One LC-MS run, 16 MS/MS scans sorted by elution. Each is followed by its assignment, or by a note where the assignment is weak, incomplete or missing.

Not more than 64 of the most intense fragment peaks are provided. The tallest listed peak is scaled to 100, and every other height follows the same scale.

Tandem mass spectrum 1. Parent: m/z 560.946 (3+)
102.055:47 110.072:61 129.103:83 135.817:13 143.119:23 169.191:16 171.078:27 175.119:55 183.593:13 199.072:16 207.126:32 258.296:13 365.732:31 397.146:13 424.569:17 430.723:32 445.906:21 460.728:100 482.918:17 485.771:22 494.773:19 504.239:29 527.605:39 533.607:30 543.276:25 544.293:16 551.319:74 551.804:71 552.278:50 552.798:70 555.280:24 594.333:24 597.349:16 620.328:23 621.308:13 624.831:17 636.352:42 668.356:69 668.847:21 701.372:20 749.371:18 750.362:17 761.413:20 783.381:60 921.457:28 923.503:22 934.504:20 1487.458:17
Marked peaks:
- y1 +R, 175.12
- y6(2+), 365.73
- y8(2+) +EE, 494.77
- y9(2+) +L, 551.32
- y10(2+) +M[Oxidation], 624.83
- y11(2+) +S, 668.36
- y11(3+), 445.91
- y8-18(2+), 485.77
- y11-64(2+), 636.35
- b2-18, 199.07
- a1, 102.06
Top candidate: ESESM[Oxidation]LEEAKEKVR - 0.90

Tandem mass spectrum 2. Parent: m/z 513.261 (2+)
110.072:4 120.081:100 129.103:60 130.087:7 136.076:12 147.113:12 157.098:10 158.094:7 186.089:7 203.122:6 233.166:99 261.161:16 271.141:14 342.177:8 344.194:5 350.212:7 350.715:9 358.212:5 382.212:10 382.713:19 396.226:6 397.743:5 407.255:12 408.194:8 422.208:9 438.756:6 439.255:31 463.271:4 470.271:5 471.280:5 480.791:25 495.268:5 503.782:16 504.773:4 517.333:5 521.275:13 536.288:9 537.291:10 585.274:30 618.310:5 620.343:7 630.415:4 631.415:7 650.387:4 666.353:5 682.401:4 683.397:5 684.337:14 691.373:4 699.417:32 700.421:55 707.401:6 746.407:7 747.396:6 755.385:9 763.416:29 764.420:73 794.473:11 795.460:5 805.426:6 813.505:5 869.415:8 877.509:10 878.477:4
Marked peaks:
- y1 +K, 147.11
- y4 +GM[Oxidation]A, 422.21
- y5 +Y, 585.27
- y6 +V, 684.34
- y7 +A, 755.39
- y8 +N, 869.42
- b2 +GV, 157.10
- b3 +N, 271.14
- b4 +A, 342.18
- y1-17, 130.09
- y4-64, 358.21
- y5-64, 521.28
- y6-64, 620.34
- y8-64, 805.43
- a2, 129.10
- immonium Y, 136.08
Top candidate: GVNAVYGM[Oxidation]AK - 0.99

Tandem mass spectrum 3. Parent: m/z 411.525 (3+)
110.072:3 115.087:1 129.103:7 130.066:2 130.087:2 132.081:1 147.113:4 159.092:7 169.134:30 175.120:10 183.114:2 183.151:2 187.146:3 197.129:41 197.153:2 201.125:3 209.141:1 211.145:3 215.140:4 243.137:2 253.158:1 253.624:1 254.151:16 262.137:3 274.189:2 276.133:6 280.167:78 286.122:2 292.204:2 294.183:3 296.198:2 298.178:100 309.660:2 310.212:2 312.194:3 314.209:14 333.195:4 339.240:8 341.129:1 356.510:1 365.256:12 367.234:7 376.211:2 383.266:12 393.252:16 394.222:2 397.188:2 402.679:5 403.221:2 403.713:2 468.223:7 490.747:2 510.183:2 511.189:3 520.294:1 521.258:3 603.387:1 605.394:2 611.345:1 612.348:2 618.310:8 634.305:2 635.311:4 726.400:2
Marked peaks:
- y1 +K, 147.11
- y2 +W, 333.20
- y4 +GM, 521.26
- y5 +P, 618.31
- y5(2+), 309.66
- b4, 397.19
- b5 +A, 468.22
- y1-18, 129.10
- y1-17, 130.09
- immonium H, 110.07
- immonium W, 159.09
Top candidate: TSHAAM[Oxidation]PGMWK - 0.90

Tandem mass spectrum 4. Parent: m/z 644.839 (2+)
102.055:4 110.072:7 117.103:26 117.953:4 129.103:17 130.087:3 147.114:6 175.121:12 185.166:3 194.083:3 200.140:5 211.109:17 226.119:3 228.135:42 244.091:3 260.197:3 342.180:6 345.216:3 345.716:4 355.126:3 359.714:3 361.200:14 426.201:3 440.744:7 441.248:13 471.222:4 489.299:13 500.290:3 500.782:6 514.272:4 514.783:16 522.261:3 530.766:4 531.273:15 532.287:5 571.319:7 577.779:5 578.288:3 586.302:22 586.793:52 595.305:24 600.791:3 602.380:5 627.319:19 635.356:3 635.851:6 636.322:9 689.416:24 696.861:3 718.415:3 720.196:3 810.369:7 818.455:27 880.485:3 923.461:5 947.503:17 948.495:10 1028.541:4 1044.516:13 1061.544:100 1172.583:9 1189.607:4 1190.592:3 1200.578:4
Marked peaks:
- y1 +R, 175.12
- y2 +W, 361.20
- y3 +K, 489.30
- y4 +L, 602.38
- y5 +S, 689.42
- y5(2+), 345.22
- y6 +E, 818.46
- y7 +E, 947.50
- y8 +N, 1061.54
- y8(2+), 531.27
- y9 +Q, 1189.61
- y9(2+), 595.31
- b2 +VQ, 228.14
- b3 +N, 342.18
- b4 +E, 471.22
- y8-17, 1044.52
- y9-17, 1172.58
- y9-18(2+), 586.30
- y9-17(2+), 586.79
- b2-17, 211.11
- a2, 200.14
- prec-17(2+), 636.32
- immonium E, 102.06
Top candidate: VQNEESLKWR - 0.99

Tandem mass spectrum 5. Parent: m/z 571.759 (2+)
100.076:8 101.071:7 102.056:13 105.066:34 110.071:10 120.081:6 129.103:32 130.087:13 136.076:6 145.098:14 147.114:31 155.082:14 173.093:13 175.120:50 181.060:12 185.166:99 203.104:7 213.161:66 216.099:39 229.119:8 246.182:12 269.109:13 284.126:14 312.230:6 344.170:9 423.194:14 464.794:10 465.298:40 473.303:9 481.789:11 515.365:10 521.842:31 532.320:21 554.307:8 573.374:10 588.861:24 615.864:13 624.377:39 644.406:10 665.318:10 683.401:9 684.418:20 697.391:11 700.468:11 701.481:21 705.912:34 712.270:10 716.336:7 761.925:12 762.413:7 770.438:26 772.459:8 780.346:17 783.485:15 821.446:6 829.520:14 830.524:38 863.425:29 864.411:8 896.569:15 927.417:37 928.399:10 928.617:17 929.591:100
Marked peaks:
- y1 +K, 147.11
- y3 +M[Oxidation]E, 423.19
- y5 +EI, 665.32
- y6 +D, 780.35
- y7 +F, 927.42
- b2 +SQ, 216.10
- y1-18, 129.10
- y1-17, 130.09
- immonium Q, 101.07
- immonium E, 102.06
- immonium F, 120.08
Top candidate: SQFDEIM[Oxidation]EK - 0.90

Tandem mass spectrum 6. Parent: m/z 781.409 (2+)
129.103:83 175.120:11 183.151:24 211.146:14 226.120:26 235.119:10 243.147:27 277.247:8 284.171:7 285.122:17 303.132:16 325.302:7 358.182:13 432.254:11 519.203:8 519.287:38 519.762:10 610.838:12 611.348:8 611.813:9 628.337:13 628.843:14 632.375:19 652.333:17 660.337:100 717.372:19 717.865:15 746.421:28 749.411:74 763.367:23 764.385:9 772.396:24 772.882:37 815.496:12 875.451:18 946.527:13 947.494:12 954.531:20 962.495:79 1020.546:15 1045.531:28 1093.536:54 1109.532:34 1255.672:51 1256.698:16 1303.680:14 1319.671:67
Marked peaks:
- y1 +R, 175.12
- y4 +GLS, 432.25
- y5 +S, 519.29
- y6 +I, 632.38
- y7 +N, 746.42
- y8 +E, 875.45
- y9 +S, 962.50
- y10 +M[Oxidation], 1109.53
- y11(2+) +I, 611.81
- y12 +P, 1319.67
- y12(2+), 660.34
- b2 +KN, 243.15
- y10-64, 1045.53
- y12-64, 1255.67
- y12-64(2+), 628.34
- b2-17, 226.12
- prec-64(2+), 749.41
- prec-18(2+), 772.40
- int PI-28, 183.15
- int PI, 211.15
- int PIM[Oxidation], 358.18
- y12-64(2+) 13C, 628.84
Top candidate: KNPIM[Oxidation]SENISGLSR - 0.99

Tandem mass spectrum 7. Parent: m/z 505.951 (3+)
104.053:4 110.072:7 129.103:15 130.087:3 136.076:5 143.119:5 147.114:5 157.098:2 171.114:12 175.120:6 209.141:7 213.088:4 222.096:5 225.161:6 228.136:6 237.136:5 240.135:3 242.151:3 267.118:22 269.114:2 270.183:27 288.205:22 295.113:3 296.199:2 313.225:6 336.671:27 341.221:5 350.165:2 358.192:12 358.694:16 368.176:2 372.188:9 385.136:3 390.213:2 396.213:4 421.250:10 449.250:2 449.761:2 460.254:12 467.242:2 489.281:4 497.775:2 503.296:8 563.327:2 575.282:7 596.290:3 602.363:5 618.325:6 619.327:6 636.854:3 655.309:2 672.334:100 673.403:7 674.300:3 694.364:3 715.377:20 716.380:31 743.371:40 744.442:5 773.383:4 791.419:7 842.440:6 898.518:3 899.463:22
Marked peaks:
- y1 +R, 175.12
- y11(2+), 636.85
- b6, 674.30
- b7 +V, 773.38
Top candidate: SRTEEAVLAEVRR - 0.90
Likely interfering peptide: LGVAPDGDLR [z=2] - b2 171.11, b3 270.18, y2 288.21, b4 341.22, y4 460.25, y5 575.28, y6 672.33, y7 743.37, y8 842.44, y9 899.46

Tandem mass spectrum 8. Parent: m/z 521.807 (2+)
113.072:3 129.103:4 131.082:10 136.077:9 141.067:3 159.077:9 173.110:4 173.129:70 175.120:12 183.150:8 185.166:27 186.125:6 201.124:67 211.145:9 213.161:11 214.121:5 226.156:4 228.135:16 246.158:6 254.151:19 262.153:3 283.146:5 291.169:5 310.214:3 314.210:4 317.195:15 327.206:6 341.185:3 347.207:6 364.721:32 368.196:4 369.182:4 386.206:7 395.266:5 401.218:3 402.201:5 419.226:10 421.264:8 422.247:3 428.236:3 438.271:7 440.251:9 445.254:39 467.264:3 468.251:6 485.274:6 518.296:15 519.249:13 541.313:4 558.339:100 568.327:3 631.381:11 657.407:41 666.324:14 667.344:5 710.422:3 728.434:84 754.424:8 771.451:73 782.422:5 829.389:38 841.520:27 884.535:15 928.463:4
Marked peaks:
- y1 +R, 175.12
- y2 +A, 246.16
- y3 +A, 317.20
- y4 +Q, 445.25
- y5 +L, 558.34
- y6 +V, 657.41
- y7 +N, 771.45
- y8 +L, 884.54
- b2 +GT, 159.08
- b4 +LN, 386.21
- b5 +V, 485.27
- y5-17, 541.31
- y7-17, 754.42
- b2-18, 141.07
- b3-18, 254.15
- b4-18, 368.20
- b4-17, 369.18
- b5-18, 467.26
- b5-17, 468.25
- a2, 131.08
- int LNV, 327.21
Top candidate: GTLNVLQAAR - 0.99
Likely interfering peptide: TVLPLVQSGK [z=2] - b2 201.12, y3 291.17, b3 314.21, y4 419.23, y5 518.30, y6 631.38, y7 728.43, y8 841.52

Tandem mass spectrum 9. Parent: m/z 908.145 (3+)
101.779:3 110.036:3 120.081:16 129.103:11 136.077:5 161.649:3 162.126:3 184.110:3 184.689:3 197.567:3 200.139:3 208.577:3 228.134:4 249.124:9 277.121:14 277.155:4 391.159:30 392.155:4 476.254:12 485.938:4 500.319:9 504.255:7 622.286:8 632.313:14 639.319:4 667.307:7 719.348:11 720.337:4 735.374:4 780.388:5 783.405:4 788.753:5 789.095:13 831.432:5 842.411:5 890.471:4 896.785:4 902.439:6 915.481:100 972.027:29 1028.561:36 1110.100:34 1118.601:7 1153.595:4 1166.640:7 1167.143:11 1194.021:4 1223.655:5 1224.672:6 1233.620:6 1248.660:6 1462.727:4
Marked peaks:
- y5, 632.31
- y6 +S, 719.35
- y10, 1118.60
- y11 +D, 1233.62
- y15(2+), 831.43
- y17(2+) +PA, 915.48
- y18(2+) +L, 972.03
- y19(2+) +L, 1028.56
- y20(2+) +Y, 1110.10
- y21(2+) +L, 1166.64
- y22(2+) +N, 1223.66
- b2 +FE, 277.12
- b3 +N, 391.16
- b4 +L, 504.26
- b5 +Y, 667.31
- b6 +L, 780.39
- y1-18, 129.10
- a2, 249.12
- a4, 476.25
- a5, 639.32
- int NL-28, 200.14
- int NL, 228.13
- int LY, 277.16
- immonium F, 120.08
- immonium Y, 136.08
- y21(2+) 13C, 1167.14
Top candidate: FENLYLLPAAQTKDKTAVSPEQMK - 0.90

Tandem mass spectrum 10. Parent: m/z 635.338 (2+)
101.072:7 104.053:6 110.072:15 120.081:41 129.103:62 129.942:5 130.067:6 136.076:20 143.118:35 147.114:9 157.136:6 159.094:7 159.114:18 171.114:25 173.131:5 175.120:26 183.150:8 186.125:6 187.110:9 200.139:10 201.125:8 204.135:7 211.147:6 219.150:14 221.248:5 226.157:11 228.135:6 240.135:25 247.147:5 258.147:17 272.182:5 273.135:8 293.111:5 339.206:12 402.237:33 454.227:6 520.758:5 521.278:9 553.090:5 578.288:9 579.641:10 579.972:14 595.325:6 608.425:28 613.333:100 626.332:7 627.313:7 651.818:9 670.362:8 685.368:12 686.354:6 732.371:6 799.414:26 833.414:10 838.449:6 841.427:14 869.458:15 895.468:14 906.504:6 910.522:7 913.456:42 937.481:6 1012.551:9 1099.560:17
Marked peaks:
- y1 +K, 147.11
- y2 +G, 204.14
- y4 +PT, 402.24
- y6 +PN, 613.33
- y7 +W, 799.41
- y8 +N, 913.46
- y10 +SV, 1099.56
- b2 +GI, 171.11
- b3 +S, 258.15
- y1-18, 129.10
- y2-18, 186.13
- y2-17, 187.11
- y6-18, 595.33
- b3-18, 240.14
- b4-18, 339.21
- a2, 143.12
- prec-18(2+), 626.33
- int IS-28, 173.13
- int IS, 201.13
- immonium W, 159.09
Top candidate: GISVNWPNPTGK - 0.99

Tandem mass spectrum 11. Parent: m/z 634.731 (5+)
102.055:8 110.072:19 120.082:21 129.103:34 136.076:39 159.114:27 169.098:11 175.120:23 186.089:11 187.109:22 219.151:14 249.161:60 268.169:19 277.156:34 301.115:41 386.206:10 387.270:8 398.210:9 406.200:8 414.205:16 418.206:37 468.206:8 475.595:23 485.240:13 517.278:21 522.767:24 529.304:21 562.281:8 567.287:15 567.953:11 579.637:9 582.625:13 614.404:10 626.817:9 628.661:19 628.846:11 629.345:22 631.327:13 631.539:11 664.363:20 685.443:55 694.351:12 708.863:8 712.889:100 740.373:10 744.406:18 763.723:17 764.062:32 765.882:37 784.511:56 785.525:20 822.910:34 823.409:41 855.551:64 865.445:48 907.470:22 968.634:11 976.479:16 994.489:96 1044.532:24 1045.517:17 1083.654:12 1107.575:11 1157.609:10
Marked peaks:
- y1 +R, 175.12
- y4 +AGD, 418.21
- y5 +V, 517.28
- y7 +NI, 744.41
- y8 +Y, 907.47
- y9(2+) +H, 522.77
- y10 +I, 1157.61
- y11(2+) +V, 628.85
- y12(2+) +A, 664.36
- y13(2+) +P, 712.89
- y13(3+), 475.60
- b2 +SV, 187.11
- b5 +VKD, 529.30
- b11(2+), 629.35
- b14(2+) +TGD, 765.88
- b15(2+) +N, 822.91
- b16(3+) +T, 582.63
- b2-18, 169.10
- b3-18, 268.17
- a2, 159.11
- prec-17(5+), 631.33
- immonium H, 110.07
- immonium F, 120.08
- immonium Y, 136.08
- b15(2+) 13C, 823.41
Top candidate: SVVKDPFDRVNTGDNTPAVIHYNIVAGDR - 0.99

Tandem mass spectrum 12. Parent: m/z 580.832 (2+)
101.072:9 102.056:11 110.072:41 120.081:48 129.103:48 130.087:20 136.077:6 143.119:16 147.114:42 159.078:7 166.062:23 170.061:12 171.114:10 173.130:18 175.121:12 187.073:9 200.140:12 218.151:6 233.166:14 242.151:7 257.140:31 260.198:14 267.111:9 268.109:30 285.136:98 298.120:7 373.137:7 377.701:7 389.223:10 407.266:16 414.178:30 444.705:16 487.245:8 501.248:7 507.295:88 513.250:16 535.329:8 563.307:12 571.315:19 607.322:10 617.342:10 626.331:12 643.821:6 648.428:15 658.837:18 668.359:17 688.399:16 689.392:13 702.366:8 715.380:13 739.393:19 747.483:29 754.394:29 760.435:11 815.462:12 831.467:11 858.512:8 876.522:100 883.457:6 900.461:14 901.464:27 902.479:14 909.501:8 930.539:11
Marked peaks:
- y1 +K, 147.11
- y2 +L, 260.20
- y3 +F, 407.27
- y4 +Q, 535.33
- y6 +VL, 747.48
- y7 +E, 876.52
- y8(2+) +H, 507.30
- b2 +FH, 285.14
- b3 +E, 414.18
- b4 +V, 513.25
- b5 +L, 626.33
- b6 +Q, 754.39
- b6(2+), 377.70
- b7 +F, 901.46
- y1-18, 129.10
- y1-17, 130.09
- y7-18, 858.51
- b7-18, 883.46
- a2, 257.14
- int LQ, 242.15
- int HE, 267.11
- int LQF, 389.22
- immonium Q, 101.07
- immonium E, 102.06
- immonium H, 110.07
- immonium F, 120.08
Top candidate: FHEVLQFLK - 0.99

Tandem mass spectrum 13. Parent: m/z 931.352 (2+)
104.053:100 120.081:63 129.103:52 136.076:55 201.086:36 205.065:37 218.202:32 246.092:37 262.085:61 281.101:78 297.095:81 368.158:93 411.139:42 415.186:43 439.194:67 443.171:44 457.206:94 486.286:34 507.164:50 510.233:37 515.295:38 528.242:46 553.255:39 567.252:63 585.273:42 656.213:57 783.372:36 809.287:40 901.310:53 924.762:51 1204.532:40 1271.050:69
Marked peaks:
- y2 +M[Oxidation]M, 297.10
- y4 +GG, 411.14
- y7 +GGM, 656.21
- y10 +GGM, 901.31
- b2 +EA, 201.09
- b6, 457.21
- b7 +A, 528.24
- b8 +G, 585.27
- b5-18, 368.16
- b6-18, 439.19
- b7-18, 510.23
- b8-18, 567.25
- int GM[Oxidation], 205.07
- int GMG, 246.09
- int GGM[Oxidation], 262.09
- immonium M, 104.05
Top candidate: EAAGGAAGMGGMGGMGGMGGM[Oxidation]M - 0.55 or EAAGGAAGMGGMGGMGGMGGMM[Oxidation] - 0.30
Localization is not certain.

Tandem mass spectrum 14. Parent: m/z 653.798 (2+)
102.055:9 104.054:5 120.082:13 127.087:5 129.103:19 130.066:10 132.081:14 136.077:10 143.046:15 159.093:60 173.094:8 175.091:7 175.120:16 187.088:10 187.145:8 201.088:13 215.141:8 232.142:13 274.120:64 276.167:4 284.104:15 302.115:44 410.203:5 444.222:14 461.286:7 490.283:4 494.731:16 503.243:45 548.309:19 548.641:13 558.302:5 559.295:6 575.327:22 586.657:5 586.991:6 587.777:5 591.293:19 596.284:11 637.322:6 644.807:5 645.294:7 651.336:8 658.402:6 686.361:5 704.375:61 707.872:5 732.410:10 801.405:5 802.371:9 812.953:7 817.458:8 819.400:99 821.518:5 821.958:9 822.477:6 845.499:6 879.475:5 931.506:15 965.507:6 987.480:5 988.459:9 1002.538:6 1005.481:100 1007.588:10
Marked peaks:
- y1 +R, 175.12
- prec-17(2+), 645.29
- immonium M, 104.05
- immonium F, 120.08
- immonium W, 159.09
Top candidate: TMNMSPWFHR - 0.60
Likely interfering peptide: FGTANILFPDGR [z=2] - y2 232.14, y4 444.22, y5 591.29, y6 704.38, y7 817.46, y8 931.51, y9 1002.54

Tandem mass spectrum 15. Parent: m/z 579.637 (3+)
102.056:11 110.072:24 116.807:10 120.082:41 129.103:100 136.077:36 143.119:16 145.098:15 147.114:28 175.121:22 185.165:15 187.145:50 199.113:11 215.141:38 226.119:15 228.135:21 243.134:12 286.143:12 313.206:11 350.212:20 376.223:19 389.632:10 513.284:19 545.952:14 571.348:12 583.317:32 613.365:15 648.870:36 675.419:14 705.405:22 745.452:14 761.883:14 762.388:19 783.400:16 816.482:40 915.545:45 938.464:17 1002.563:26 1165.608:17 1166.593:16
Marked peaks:
- y1 +K, 147.11
- y3(2+) +AA, 145.10
- y4 +S, 376.22
- y5 +H, 513.28
- y13(2+), 761.88
- y14(3+) +L, 545.95
- b2 +TL, 215.14
- b5 +DKL, 571.35
- y1-18, 129.10
- a2, 187.15
- immonium E, 102.06
- immonium H, 110.07
- immonium F, 120.08
- immonium Y, 136.08
- y13(2+) 13C, 762.39
Top candidate: TLDKLVEDYFHSAAK - 0.90

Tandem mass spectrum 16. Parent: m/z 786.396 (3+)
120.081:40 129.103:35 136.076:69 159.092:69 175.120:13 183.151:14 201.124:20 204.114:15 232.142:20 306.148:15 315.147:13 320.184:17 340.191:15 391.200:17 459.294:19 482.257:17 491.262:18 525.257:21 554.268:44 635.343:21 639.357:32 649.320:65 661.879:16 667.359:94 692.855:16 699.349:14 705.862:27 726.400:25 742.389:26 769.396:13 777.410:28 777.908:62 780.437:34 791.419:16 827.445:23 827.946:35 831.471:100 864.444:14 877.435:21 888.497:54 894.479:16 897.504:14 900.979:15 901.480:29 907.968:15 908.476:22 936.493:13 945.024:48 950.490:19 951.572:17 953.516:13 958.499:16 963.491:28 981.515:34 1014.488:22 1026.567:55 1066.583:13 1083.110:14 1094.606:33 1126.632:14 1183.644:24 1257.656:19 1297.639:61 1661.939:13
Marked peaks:
- y1 +R, 175.12
- y2 +G, 232.14
- y9, 877.44
- y10 +H, 1014.49
- y13 +PSV, 1297.64
- y13(2+), 649.32
- y14(2+) +L, 705.86
- y17(2+) +FAV, 864.44
- y18(2+) +S, 907.97
- y19-17(2+), 963.49
- b4-18, 525.26
- a2, 201.12
- int SFA, 306.15
- immonium F, 120.08
- immonium W, 159.09
- y18(2+) 13C, 908.48
Top candidate: EVWQSFAVLPSVHSVGVMGDGR - 0.90
Likely interfering peptide: GREPNIINSLYLNPLELEEHNLKLQAK [z=4] - y4 459.29, b5 554.27, b6 667.36, b7 780.44, b8 894.48, y8 951.57, b9 981.52, b10 1094.61, y14 1661.94

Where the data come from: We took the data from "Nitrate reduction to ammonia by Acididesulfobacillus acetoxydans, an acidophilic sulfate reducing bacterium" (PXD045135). Species sampled: Acididesulfobacillus acetoxydans. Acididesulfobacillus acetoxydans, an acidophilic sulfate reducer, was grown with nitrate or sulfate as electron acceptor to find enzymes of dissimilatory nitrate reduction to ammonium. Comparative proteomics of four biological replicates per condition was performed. Recorded for this sample: strain: DSM 29876; material: cells; medium: anoxic basal medium with glycerol and yeast extract; time: mid-exponential phase; treatment: nitrate as electron acceptor (20 mM nitrate). Cleaved with trypsin. Instrument = Orbitrap Exploris 480; fragmentation = HCD.